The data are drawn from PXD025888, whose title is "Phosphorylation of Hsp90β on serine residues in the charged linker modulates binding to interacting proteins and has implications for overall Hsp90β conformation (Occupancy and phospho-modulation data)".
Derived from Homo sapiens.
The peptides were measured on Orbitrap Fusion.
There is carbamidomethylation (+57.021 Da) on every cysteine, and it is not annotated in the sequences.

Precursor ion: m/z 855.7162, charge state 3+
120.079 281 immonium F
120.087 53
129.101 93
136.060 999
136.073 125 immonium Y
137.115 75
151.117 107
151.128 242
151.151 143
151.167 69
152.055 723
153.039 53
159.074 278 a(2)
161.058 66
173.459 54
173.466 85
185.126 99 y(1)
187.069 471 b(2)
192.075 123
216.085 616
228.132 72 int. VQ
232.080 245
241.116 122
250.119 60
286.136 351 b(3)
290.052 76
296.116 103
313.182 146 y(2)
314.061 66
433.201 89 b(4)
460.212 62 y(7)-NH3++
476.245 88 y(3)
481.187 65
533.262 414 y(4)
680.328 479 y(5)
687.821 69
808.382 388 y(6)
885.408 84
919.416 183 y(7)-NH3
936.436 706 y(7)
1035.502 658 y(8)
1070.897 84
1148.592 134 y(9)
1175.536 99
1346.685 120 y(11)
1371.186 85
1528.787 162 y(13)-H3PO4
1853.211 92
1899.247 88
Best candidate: DAVFDGSSCIS[Phospho]PTIVQQFGYQR[Label:13C(6)15N(4)]
P(correct): 0.85
Next best: DAVFDGSS[Phospho]CISPTIVQQFGYQR[Label:13C(6)15N(4)] [0.05]; DAVFDGS[Phospho]SCISPTIVQQFGYQR[Label:13C(6)15N(4)] [0.05]
PTMs: phosphorylation on S11 and a heavy SILAC label on R22; Intensity explained: 52%; From protein: RAF proto-oncogene serine/threonine-protein kinase (RAF1, P04049); Protein positions: 19-40; Taxon: Homo sapiens; Measured neutral mass: 2564.127 Da; Residues the ladder does not order: D1-A2, D5-S11, P12-T13